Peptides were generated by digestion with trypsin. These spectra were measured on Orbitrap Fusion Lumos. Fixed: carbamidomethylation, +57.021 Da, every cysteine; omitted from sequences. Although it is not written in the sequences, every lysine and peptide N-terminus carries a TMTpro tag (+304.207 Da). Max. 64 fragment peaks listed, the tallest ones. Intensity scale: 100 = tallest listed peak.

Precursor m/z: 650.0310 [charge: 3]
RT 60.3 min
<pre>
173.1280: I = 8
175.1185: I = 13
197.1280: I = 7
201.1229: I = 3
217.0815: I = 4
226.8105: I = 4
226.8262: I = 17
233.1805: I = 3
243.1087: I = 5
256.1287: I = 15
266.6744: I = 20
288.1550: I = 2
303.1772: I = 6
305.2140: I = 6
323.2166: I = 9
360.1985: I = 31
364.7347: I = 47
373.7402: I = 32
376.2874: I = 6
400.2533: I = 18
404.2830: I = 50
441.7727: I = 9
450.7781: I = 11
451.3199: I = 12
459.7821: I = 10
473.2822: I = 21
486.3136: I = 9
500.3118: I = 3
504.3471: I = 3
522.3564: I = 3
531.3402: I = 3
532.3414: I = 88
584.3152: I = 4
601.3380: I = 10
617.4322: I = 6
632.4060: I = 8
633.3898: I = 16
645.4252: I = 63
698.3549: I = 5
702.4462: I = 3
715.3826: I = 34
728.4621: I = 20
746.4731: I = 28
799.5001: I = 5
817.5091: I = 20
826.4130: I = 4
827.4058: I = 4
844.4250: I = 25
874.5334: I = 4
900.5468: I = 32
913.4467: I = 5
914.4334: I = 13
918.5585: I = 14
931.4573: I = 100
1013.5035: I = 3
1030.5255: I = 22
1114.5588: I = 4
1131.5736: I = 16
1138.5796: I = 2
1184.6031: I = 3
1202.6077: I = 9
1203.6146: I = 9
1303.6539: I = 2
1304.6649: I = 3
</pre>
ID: VQLTATVSENQLGQR
Posterior probability: 99%
Runners-up: none close
Modifications: only the fixed ones | Formula: C76[13C]7H143N23[15N]2O28 | Theoretical neutral mass: 1947.0710 Da | Precursor error: +0.1 ppm | Explained intensity: 72% | Neutral mass: 1947.071 Da
Fragment matches:
<pre>
173.1280: I = 8 int(TV-CO)
175.1185: I = 13 y1
197.1280: I = 7 ?
201.1229: I = 3 int(TV)
217.0815: I = 4 int(SE)
226.8105: I = 4 ?
226.8262: I = 17 ?
233.1805: I = 3 ?
243.1087: I = 5 int(NQ)
256.1287: I = 15 ?
266.6744: I = 20 ?
288.1550: I = 2 int(TVS)
303.1772: I = 6 y2
305.2140: I = 6 intact tag
323.2166: I = 9 ?
360.1985: I = 31 y3
364.7347: I = 47 ?
373.7402: I = 32 ?
376.2874: I = 6 a1
400.2533: I = 18 ?
404.2830: I = 50 b1
441.7727: I = 9 ?
450.7781: I = 11 ?
451.3199: I = 12 ?
459.7821: I = 10 ?
473.2822: I = 21 y4
486.3136: I = 9 ?
500.3118: I = 3 ?
504.3471: I = 3 a2
522.3564: I = 3 ?
531.3402: I = 3 ?
532.3414: I = 88 b2
584.3152: I = 4 y5-NH3
601.3380: I = 10 y5
617.4322: I = 6 a3
632.4060: I = 8 ?
633.3898: I = 16 ?
645.4252: I = 63 b3
698.3549: I = 5 y6-NH3
702.4462: I = 3 ?
715.3826: I = 34 y6
728.4621: I = 20 b4-H2O
746.4731: I = 28 b4
799.5001: I = 5 b5-H2O
817.5091: I = 20 b5
826.4130: I = 4 y7-H2O
827.4058: I = 4 y7-NH3
844.4250: I = 25 y7
874.5334: I = 4 ?
900.5468: I = 32 b6-H2O
913.4467: I = 5 y8-H2O
914.4334: I = 13 y8-NH3
918.5585: I = 14 b6
931.4573: I = 100 y8
1013.5035: I = 3 y9-NH3
1030.5255: I = 22 y9
1114.5588: I = 4 ?
1131.5736: I = 16 y10
1138.5796: I = 2 ?
1184.6031: I = 3 y11-H2O
1202.6077: I = 9 y11
1203.6146: I = 9 y11 iso1
1303.6539: I = 2 y12
1304.6649: I = 3 y12 iso1
</pre>